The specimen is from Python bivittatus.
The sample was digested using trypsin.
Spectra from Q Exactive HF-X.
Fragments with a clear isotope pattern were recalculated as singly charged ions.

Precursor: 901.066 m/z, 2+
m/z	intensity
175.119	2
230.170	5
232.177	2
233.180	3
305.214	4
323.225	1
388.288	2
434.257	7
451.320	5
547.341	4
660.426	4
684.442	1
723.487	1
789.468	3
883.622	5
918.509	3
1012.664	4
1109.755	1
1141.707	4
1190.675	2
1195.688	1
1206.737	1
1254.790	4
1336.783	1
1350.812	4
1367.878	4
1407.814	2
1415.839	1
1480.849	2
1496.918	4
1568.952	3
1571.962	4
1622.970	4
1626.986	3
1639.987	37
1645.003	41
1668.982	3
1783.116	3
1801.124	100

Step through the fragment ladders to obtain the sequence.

Given a precursor m/z of 901.066 and a charge of 2+, the neutral mass equals 1800.117 Da.

For the y series, read from the C-terminus and start from water plus a proton (19.018):
y1 451.320: +432.302 = K(+304.21)
y2 883.622: +432.302 = K(+304.21)
y3 1012.664: +129.042 = E
y4 1141.707: +129.043 = E
y5 1254.790: +113.083 = L/I
y6 1367.878: +113.088 = L/I
Beyond the last y ion, up to the whole peptide (MH+): 433.25 = E with the terminal +304.21

b series | from N-terminus | start H+ (1.007):
b1 434.257: +433.250 = E with the terminal +304.21
b2 547.341: +113.084 = L/I
b3 660.426: +113.085 = L/I
b4 789.468: +129.042 = E
b5 918.509: +129.041 = E
b6 1350.812: +432.303 = K(+304.21)
Remaining mass between the last b ion and MH+ - H2O: 432.30 = K(+304.21)

The peptide that matches is (+304.21)-ELLEEK(+304.21)K(+304.21), with a calculated mass of 1800.118 Da. Note that the steps do not separate L from I.

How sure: very strong
Ions assigned:
m/z 1801.124: prec
m/z 434.257: b1
m/z 451.320: y1
m/z 883.622: y2
m/z 1012.664: y3
m/z 547.341: b2
m/z 305.214: intact tag
m/z 1350.812: b6
m/z 1254.790: y5
m/z 660.426: b3
m/z 1141.707: y4
m/z 1367.878: y6
m/z 789.468: b4
m/z 918.509: b5
m/z 684.442: y6++